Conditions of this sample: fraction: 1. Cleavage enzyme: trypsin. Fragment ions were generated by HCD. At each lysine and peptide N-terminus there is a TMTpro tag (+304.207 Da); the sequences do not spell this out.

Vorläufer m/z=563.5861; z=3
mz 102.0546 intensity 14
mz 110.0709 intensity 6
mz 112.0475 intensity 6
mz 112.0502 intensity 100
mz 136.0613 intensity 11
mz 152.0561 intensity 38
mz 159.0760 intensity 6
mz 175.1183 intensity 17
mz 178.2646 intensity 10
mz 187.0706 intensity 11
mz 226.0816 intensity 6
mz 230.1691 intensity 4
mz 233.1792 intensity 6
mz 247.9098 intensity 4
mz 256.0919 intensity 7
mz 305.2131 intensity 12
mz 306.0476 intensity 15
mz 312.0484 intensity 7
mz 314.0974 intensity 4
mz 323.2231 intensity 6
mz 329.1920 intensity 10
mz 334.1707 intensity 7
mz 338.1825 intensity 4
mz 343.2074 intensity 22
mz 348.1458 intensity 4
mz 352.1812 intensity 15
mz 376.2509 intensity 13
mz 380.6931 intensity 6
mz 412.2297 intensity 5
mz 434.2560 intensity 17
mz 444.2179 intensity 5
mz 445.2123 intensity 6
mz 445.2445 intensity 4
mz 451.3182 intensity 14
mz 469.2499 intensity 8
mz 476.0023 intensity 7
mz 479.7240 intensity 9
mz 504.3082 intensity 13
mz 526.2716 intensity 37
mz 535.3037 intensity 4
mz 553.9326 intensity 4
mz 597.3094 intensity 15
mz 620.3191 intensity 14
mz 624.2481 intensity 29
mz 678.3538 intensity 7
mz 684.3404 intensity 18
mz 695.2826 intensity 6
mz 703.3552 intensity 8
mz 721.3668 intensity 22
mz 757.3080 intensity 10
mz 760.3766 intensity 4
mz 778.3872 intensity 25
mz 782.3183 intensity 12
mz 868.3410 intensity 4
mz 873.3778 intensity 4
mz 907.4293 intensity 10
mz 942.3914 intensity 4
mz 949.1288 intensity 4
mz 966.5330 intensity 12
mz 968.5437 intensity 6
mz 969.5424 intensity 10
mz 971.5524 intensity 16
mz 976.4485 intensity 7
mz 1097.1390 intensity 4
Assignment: EEGTGESAGGS[+79.9663]PAR
Confidence in the match: 99%
Modifications: phosphorylation on S11; Chemical formula: C58[13C]7H107N18[15N]2O30P; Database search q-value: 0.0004; Residues the ladder does not order: E2-G3, G9-S11, P12-A13
Interpreted peaks: {"y6-H3PO4": 526.2716, "y6": 624.2481, "b5": 778.3872, "y3": 343.2074, "b4": 721.3668, "y8-H3PO4": 684.3404, "y1": 175.1183, "b1": 434.2560, "y7-H3PO4": 597.3094, "b3": 620.3191, "Imm-E": 102.0546, "cleaved tag": 305.2131, "y8": 782.3183, "b6": 907.4293, "y5-H3PO4": 469.2499, "b4-H2O": 703.3552, "b7-H2O": 976.4485, "y7": 695.2826, "y4-H3PO4": 412.2297, "b5-H2O": 760.3766, "a2": 535.3037, "y7++": 348.1458}